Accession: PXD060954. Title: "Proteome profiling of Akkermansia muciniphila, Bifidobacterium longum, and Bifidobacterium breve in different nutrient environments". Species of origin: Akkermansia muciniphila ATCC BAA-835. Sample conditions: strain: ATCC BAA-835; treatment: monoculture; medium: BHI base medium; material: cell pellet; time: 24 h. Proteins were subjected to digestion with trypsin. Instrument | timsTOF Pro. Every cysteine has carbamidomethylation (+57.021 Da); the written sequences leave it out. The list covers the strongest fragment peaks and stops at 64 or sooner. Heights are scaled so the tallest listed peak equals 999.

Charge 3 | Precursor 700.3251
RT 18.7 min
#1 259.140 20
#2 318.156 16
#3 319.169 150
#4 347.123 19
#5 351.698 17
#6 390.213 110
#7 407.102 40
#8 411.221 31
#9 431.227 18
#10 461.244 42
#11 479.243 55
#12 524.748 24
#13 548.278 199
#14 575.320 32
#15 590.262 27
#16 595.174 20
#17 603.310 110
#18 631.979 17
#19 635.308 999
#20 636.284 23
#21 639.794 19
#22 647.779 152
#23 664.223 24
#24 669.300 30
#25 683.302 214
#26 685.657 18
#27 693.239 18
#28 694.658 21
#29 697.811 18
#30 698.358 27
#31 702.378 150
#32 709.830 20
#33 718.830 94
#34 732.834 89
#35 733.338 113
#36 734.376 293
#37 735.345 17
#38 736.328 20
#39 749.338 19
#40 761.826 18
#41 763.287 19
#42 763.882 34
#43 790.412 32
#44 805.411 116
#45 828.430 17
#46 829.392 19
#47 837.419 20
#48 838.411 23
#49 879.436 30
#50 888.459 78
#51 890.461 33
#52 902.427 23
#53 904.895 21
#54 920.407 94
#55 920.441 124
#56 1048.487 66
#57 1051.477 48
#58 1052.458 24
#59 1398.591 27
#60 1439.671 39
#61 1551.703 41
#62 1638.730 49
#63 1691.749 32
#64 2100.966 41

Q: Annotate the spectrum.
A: 318.156: y7²⁺, 319.169: y3, 351.698: b6²⁺, 390.213: y4, 407.102: internal-CMD, 411.221: internal-PDVV, 461.244: y5, 524.748: b8²⁺, 548.278: y6, 575.320: a5, 590.262: b9²⁺, 603.310: b5, 635.308: y7, 647.779: b10²⁺, 683.302: b11²⁺, 694.658: precursor-NH3³⁺, 702.378: b6, 732.834: b12²⁺, 733.338: b12²⁺ iso1, 734.376: y8, 805.411: y9, 888.459: b7, 902.427: y10-H2O, 920.441: y10, 1048.487: b8, 1051.477: y11, 1551.703: b13, 1638.730: b14, 1691.749: b15-H2O

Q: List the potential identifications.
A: KYPDVVWCMDAVSSAAGSR
Assignment confidence: 99%

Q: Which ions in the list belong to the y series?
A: y3, y4, y5, y6, y7, y8, y9, y10 and y11.

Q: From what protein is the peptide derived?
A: Alanine--glyoxylate transaminase (Amuc_0703, B2UQ05), residues 152 to 170.

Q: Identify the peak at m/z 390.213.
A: Ion y4 is the peak at m/z 390.213: the last 4 residues (AGSR), charge 1+.